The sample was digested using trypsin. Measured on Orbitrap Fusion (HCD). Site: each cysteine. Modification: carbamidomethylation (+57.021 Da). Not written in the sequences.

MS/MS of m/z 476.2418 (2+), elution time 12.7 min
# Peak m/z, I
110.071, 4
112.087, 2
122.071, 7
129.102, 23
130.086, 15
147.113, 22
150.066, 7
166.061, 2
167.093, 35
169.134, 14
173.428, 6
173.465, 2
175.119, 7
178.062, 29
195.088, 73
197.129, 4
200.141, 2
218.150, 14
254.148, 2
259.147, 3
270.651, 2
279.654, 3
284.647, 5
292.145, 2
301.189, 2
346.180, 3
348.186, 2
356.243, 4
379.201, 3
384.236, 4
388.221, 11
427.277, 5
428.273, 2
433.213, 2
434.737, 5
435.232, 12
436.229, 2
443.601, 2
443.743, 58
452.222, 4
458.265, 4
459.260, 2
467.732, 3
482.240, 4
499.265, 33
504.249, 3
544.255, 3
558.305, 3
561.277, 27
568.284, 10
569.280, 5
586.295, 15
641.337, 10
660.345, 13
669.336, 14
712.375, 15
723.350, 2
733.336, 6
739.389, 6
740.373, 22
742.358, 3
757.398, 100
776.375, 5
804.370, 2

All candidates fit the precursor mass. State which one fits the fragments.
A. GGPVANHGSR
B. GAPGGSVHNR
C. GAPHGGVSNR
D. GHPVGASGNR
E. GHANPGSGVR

The answer is GHPVGASGNR, option D. Matches (b and y ions) = 2 for A, 2 for B, 1 for C, 10 for D and 4 for E.

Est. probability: 0.99
Fragment ions:
175.12,y_1
346.18,y_3
433.21,y_4
504.25,y_5
561.28,y_6
660.35,y_7
757.40,y_8
379.20,y_8^2+
195.09,b_2
292.15,b_3
544.26,y_6-NH3
739.39,y_8-H2O
740.37,y_8-NH3
167.09,a_2
467.73,parent-NH3^2+
169.13,internal-PV-CO
197.13,internal-PV
110.07,immonium H
112.09,immonium R-NH3